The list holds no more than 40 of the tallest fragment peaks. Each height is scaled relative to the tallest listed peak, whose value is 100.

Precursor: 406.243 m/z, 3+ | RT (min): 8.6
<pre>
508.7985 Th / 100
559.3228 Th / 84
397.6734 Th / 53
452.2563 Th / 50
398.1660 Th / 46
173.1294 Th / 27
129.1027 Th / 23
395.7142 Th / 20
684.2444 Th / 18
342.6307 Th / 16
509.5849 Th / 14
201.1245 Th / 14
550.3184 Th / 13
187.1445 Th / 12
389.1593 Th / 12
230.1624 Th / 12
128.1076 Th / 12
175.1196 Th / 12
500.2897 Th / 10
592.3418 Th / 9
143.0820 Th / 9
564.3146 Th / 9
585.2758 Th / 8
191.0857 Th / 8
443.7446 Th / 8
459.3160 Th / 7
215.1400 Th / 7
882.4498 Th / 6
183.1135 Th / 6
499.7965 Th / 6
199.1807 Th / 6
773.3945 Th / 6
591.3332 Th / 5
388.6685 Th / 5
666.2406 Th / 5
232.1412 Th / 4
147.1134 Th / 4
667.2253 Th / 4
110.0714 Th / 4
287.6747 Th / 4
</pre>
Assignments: {"y1+": 175.1196, "y3+": 459.3160, "y3++": 230.1624, "y4++": 287.6747, "y6++": 395.7142, "y7++": 452.2563, "y8++": 508.7985, "y9++": 559.3228, "b2+": 201.1245, "y6-NH3+": 773.3945, "y8-H2O++": 499.7965, "y8-NH3++": 500.2897, "y9-H2O++": 550.3184, "b2-H2O+": 183.1135, "a2+": 173.1294, "internal TL-CO": 187.1445, "internal TL": 215.1400}
Candidate: VTLLSEDKRR, probability 0.99
Modifications: none; Elemental formula: C51H93N17O17; Monoisotopic mass: 1215.6935 Da; Explained intensity: 58%; Backbone bonds with an ion: 7 of 9; Protein match: HTH-type transcriptional regulator CysL (DEACI_0455, A0A8S0XAH7); Species: Acididesulfobacillus acetoxydans; Neutral mass: 1215.707 Da

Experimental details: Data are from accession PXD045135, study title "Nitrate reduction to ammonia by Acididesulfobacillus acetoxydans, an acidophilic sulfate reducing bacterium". Sample: Acididesulfobacillus acetoxydans. Conditions of this sample: strain: DSM 29876; material: cells; medium: anoxic basal medium with glycerol and yeast extract; time: mid-exponential phase; treatment: nitrate as electron acceptor (20 mM nitrate). Proteolysis: trypsin. Peptides were fragmented with HCD and the spectra were recorded on Orbitrap Exploris 480.